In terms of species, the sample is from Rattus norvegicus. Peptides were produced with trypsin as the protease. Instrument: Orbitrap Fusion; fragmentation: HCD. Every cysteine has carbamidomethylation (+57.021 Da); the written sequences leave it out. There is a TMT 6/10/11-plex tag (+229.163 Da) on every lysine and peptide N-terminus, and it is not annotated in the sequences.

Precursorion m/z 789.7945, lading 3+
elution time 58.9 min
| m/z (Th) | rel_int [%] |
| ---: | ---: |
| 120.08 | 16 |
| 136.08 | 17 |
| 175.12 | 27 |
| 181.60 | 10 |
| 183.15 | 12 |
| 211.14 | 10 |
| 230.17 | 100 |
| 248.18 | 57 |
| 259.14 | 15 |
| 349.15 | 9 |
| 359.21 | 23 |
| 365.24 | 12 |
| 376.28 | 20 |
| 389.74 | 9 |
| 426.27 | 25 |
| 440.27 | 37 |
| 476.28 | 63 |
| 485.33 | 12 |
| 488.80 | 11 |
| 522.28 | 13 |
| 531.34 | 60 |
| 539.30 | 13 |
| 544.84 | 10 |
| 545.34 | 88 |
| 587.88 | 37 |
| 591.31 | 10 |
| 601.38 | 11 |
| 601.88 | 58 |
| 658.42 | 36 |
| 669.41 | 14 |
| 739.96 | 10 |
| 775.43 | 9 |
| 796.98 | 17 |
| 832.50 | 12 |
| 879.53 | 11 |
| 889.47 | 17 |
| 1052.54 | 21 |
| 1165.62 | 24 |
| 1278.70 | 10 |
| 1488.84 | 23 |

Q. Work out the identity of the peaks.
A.
mz,ion
175.12,y1 +R
476.28,y4 +SLT
591.31,y5 +D
775.43,y7 +AI
889.47,y8 +N
1052.54,y9 +Y
1165.62,y10 +I
1278.70,y11 +I
1488.84,y13 +PL
359.21,b1 +E
522.28,b2 +Y
879.53,b3 +K
440.27,b3²⁺
488.80,b4²⁺ +P
545.34,b5²⁺ +L
601.88,b6²⁺ +I
658.42,b7²⁺ +I
739.96,b8²⁺ +Y
796.98,b9²⁺ +N
832.50,b10²⁺ +A
259.14,y2-NH3
183.15,internal-PL-CO
211.14,internal-PL
349.15,internal-YNA
136.08,imm Y
230.17,intact tag

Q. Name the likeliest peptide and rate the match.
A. {"EYKPLIIYNAIDSLTR": 0.99}

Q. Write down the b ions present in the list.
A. b1, b2, b3, b4, b5, b6, b7, b8, b9 and b10.

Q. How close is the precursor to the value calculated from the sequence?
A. The error is +0.1 ppm, given a calculated m/z of 789.7945.